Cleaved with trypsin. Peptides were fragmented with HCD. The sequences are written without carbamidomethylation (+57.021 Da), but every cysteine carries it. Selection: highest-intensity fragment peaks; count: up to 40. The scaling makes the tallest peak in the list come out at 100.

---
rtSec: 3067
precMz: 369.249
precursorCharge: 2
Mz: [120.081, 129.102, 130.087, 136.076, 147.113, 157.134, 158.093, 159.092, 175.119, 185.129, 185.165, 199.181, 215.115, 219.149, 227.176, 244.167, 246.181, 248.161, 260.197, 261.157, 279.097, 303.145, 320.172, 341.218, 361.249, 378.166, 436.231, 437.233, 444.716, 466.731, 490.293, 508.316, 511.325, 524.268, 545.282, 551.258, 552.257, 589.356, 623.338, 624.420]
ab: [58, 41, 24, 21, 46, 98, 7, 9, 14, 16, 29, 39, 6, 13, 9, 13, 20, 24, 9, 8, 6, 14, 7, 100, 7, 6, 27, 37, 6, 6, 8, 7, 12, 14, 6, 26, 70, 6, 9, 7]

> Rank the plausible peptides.
1) IIAVPPK | good, 95%

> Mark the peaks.
147.113 -> y1 | 244.167 -> y2 | 341.218 -> y3 | 511.325 -> y5 | 227.176 -> b2 | 129.102 -> y1-H2O | 130.087 -> y1-NH3 | 199.181 -> a2